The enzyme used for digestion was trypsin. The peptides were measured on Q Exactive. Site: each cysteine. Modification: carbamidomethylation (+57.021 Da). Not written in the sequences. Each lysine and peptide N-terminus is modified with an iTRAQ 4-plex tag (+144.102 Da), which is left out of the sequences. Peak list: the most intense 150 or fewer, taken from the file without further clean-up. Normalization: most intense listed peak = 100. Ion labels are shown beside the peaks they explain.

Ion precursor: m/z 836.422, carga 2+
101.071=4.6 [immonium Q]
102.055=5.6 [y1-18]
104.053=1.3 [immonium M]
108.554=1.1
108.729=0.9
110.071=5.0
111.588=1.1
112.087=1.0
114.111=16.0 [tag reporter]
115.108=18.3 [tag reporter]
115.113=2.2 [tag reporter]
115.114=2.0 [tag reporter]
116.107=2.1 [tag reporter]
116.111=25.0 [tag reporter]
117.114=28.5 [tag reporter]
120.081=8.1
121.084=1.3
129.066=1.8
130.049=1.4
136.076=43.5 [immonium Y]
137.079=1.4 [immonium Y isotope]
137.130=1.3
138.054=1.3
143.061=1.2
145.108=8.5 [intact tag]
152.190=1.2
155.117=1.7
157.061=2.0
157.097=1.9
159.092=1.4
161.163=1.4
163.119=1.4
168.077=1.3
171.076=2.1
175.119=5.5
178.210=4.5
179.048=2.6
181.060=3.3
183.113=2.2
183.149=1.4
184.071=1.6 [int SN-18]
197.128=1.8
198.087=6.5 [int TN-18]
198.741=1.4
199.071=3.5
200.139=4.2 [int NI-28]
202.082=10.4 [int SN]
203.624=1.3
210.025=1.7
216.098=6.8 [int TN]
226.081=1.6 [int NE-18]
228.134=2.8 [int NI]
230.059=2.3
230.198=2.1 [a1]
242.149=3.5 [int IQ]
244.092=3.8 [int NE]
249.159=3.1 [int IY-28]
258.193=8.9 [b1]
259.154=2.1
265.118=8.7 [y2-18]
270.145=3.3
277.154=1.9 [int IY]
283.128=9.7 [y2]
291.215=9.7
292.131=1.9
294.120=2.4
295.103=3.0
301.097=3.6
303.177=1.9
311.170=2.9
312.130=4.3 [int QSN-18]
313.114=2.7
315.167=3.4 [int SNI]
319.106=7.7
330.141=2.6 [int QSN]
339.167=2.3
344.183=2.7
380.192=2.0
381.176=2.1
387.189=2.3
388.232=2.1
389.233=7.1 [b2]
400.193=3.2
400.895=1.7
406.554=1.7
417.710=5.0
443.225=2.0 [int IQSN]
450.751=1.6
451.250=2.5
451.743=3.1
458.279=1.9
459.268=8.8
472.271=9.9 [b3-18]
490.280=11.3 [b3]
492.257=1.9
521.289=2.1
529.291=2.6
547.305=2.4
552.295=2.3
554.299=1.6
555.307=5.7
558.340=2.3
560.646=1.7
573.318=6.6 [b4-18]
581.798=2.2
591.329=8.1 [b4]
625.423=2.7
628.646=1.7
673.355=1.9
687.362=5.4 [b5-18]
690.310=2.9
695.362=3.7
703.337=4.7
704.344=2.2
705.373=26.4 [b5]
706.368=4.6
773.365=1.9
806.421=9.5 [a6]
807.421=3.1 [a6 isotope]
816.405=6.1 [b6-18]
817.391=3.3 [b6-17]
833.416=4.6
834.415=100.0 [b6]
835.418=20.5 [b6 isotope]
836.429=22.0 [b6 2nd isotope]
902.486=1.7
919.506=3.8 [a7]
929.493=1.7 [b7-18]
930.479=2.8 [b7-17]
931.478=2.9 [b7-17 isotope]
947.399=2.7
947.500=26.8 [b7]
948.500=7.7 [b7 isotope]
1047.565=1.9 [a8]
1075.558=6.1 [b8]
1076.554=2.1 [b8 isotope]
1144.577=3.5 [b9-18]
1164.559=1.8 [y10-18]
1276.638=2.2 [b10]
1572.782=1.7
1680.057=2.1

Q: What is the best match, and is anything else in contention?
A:
1. LMTTNEIQSNIYT | 99%

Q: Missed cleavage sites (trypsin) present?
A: Missed cleavages: none.